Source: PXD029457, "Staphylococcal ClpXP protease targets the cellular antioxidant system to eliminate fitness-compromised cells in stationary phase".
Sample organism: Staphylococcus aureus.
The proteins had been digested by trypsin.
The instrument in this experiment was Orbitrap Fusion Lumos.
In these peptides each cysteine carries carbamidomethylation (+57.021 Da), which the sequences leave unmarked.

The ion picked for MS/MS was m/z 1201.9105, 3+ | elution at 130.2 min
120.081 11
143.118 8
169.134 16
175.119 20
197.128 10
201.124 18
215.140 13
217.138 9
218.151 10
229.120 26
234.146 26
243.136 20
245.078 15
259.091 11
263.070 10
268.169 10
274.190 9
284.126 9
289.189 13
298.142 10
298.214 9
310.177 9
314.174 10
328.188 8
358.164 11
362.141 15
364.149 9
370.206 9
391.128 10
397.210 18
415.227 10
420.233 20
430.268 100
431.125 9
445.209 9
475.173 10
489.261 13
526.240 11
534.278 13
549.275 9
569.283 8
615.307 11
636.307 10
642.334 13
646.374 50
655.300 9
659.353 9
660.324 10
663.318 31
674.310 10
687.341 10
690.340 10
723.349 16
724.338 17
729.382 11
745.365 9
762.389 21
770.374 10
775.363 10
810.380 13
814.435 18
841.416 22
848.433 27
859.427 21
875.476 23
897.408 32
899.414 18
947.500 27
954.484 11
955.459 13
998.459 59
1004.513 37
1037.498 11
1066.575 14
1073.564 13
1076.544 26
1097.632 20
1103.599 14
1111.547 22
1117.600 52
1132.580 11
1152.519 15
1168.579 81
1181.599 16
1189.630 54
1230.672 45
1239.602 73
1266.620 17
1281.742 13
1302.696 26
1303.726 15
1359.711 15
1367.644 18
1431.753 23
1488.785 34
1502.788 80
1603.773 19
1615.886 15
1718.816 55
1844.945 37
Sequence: LMEATLEAITFDELVGIQDM[+15.9949]GAAGLTSSSSEMAAK
How sure: fairly confident
Runners-up: none
Matched intensity: 27% | Cleavages seen: 17 of 34 | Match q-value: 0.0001 | Source protein: Phosphoribosylformylglycinamidine synthase subunit PurL (purL, P65900) | Protein positions: 255-289 | Protein's organism: Staphylococcus aureus | Neutral mass: 3602.710 Da
Peak assignments: F immonium = 120.081, y2-NH3+ = 201.124, a2+ = 217.138, y2+ = 218.151, y3+ = 289.189, int LEA = 314.174, int DEL = 358.164, y4+ = 420.233, b4+ = 445.209, y5+ = 549.275, y6+ = 636.307, b6+ = 659.353, y7+ = 723.349, b7-H2O+ = 770.374, y8+ = 810.380, b8-H2O+ = 841.416, b8+ = 859.427, y9+ = 897.408, b9-H2O+ = 954.484, y20-H2O++ = 955.459, y10+ = 998.459, b10+ = 1073.564, y11+ = 1111.547, y12+ = 1168.579, y13+ = 1239.602, y15+ = 1367.644